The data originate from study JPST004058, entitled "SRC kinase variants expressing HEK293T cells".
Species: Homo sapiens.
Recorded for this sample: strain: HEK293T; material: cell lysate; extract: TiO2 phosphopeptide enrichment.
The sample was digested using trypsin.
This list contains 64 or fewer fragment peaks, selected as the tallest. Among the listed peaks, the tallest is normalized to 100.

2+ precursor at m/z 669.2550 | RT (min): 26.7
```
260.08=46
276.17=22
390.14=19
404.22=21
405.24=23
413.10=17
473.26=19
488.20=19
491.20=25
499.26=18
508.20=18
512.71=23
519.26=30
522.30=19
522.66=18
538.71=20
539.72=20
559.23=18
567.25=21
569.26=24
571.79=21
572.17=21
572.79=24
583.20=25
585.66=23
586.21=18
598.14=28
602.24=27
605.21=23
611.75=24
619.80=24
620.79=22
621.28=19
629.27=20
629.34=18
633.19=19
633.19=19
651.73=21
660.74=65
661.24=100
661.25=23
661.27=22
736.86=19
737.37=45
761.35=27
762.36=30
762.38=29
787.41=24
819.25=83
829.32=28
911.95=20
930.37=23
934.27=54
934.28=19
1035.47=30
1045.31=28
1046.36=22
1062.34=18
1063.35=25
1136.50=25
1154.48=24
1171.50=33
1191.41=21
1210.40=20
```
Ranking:
- KFQDWY(+79.97)Y(+79.97)K, probability 99%
PTMs: phosphorylation on Y6 and phosphorylation on Y7
Theoretical neutral mass: 1336.4931 Da
Precursor error: +1.8 ppm
Share of listed intensity explained: 29%
Bond coverage: 6 of 7
From protein: Zinc finger MYM-type protein 2 (ZMYM2, Q9UBW7)
Taxon: Homo sapiens
Measured neutral mass: 1336.495 Da
Order not fixed by the main ion series: W5-Y6
Identified fragments:
mz,ion
661.24,prec-NH3^2+i
819.25,y4
660.74,prec-NH3^2
519.26,b4
1045.31,y6-NH3
930.37,b6-H2O
605.21,y7^2
276.17,b2
404.22,b3
1191.41,b7
934.28,y5
390.14,y2
1062.34,y6
522.66,y6-H2O^2